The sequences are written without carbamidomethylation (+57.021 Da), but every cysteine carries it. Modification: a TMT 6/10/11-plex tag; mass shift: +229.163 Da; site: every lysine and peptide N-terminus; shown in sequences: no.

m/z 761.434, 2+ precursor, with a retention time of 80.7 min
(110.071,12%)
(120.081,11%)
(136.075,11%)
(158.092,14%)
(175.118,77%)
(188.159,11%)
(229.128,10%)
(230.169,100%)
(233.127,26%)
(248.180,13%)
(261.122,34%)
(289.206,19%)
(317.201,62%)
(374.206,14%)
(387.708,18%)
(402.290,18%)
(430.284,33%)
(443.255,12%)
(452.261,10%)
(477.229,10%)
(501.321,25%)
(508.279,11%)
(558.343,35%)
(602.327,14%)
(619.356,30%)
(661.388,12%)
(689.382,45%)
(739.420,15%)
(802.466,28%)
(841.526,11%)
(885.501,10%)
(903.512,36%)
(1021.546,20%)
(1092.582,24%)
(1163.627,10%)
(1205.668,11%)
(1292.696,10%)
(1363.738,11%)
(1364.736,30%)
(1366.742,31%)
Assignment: SLAGMLTPYIAR
Conf.: near certain, 99%
Mods: only the fixed ones
Elemental formula: C66[13C]4H117N16[15N]O18S
Calculated mass: 1520.8588 Da
Backbone bonds with an ion: 9 of 11
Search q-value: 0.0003
Protein: DnaJ heat shock protein family (Hsp40) member C13 (Dnajc13, D4AFX7)
Measured neutral mass: 1520.853 Da
Order taken from the database: P8-Y9, I10-A11
Peak identities: 175.118 y1 +R; 619.356 y5; 1021.546 y9; 1092.582 y10 +A; 1205.668 y11 +L; 317.201 b1 +S; 430.284 b2 +L; 501.321 b3 +A; 558.343 b4 +G; 689.382 b5 +M; 802.466 b6 +L; 903.512 b7 +T; 1163.627 b9 +PY; 158.092 y1-NH3; 229.128 y2-NH3; 602.327 y5-NH3; 885.501 b7-H2O; 289.206 a1; 402.290 a2; 661.388 a5; 233.127 int(PY-CO); 261.122 int(PY); 374.206 int(PYI); 136.075 immonium Y; 230.169 whole tag

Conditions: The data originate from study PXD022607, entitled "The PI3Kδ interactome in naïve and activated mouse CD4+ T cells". The sample under study is from Mus musculus. Sample details: material: CD4+ T cell blasts; extract: streptavidin affinity purification; mixed: p110δ-AviTag vs control pull-down, unstimulated vs TCR-stimulated. Enzyme: trypsin. For these measurements the instrument was Q Exactive Plus and fragmentation was done by HCD.